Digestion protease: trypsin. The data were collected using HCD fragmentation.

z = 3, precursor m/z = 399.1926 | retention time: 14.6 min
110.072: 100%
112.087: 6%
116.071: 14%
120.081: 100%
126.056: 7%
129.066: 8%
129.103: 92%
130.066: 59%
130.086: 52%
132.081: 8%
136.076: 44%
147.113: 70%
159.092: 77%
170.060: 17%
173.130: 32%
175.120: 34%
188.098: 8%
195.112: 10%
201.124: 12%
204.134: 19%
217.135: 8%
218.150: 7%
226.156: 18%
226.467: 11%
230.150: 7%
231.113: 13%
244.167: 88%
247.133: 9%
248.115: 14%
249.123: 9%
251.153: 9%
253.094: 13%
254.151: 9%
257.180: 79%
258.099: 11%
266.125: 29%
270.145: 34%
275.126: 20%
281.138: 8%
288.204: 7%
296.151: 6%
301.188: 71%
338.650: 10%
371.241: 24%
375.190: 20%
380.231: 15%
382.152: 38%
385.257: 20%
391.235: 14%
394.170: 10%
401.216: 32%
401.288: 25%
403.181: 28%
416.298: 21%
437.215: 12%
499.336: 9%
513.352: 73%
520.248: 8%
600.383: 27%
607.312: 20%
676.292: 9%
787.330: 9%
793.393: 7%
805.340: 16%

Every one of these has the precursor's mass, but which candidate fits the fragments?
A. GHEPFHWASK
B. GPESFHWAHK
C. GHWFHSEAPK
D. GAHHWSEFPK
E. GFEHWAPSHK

GAHHWSEFPK (D). The b and y ions that match come to 1 for A, 1 for B, 2 for C, 11 for D and 1 for E.

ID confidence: confident
Explained peaks: y1 147.11 | y2 244.17 | y3 391.24 | y5 607.31 | y6 793.39 | b2 129.07 | b3 266.13 | b4 403.18 | b6 676.29 | b6^2 338.65 | b7 805.34 | y1-H2O 129.10 | y1-NH3 130.09 | y2-H2O 226.16 | b3-H2O 248.12 | b7-H2O 787.33 | b7-H2O^2 394.17 | a4 375.19 | H immonium 110.07 | F immonium 120.08 | W immonium 159.09